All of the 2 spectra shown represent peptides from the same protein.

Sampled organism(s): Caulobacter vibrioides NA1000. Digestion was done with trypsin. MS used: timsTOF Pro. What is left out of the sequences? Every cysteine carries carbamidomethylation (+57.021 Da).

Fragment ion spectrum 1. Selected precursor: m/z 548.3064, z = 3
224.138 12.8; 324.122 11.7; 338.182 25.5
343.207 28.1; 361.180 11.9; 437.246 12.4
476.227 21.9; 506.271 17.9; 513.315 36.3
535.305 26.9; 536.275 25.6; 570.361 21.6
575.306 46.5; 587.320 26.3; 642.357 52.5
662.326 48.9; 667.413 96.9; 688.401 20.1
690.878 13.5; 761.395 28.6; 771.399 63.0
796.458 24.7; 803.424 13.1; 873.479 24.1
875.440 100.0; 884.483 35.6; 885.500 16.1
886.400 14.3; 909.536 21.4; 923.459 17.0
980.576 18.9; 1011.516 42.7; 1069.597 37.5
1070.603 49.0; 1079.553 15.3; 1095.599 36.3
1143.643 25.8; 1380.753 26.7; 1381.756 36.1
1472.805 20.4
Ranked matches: {"AVTDLYAIEPPKTPK": 0.99}
Peaks accounted for: {"y5+": 570.36, "y6+": 667.41, "y7+": 796.46, "y8+": 909.54, "y9+": 980.58, "y10+": 1143.64, "y13+": 1472.81}
Further peaks fit a co-eluting peptide: LVLEEGLPAR (2+, m/z 548.82): y3+ 343.21, y5+ 513.32, y6+ 642.36, y7+ 771.40, y8+ 884.48

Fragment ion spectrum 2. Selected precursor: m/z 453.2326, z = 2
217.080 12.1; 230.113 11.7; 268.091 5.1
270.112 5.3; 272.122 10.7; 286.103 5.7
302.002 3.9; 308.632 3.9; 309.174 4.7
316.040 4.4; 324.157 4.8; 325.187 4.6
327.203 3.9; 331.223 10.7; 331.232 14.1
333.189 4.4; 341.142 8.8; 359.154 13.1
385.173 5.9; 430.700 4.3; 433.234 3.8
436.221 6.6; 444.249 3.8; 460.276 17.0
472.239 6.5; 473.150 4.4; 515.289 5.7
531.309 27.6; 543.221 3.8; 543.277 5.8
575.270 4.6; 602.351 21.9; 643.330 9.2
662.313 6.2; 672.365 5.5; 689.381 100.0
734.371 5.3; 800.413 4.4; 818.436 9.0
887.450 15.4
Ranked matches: {"SESAAELAK": 0.99}
Peaks accounted for: {"b2+": 217.08, "int(SAA)": 230.11, "int(AAE)": 272.12, "b3-H2O+": 286.10, "y3+": 331.23, "int(ESAA)": 359.15, "y4+": 460.28, "y5+": 531.31, "y6+": 602.35, "y7-NH3+": 672.37, "y7+": 689.38, "y8-H2O+": 800.41, "y8+": 818.44}

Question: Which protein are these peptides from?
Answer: Aminoacyl-histidine dipeptidase (CCNA_03127, A0A0H3CE08).

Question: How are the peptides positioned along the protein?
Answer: AVTDLYAIEPPKTPK (255-269), SESAAELAK (298-306).

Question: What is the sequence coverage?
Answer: 24 out of 432 residues (6%).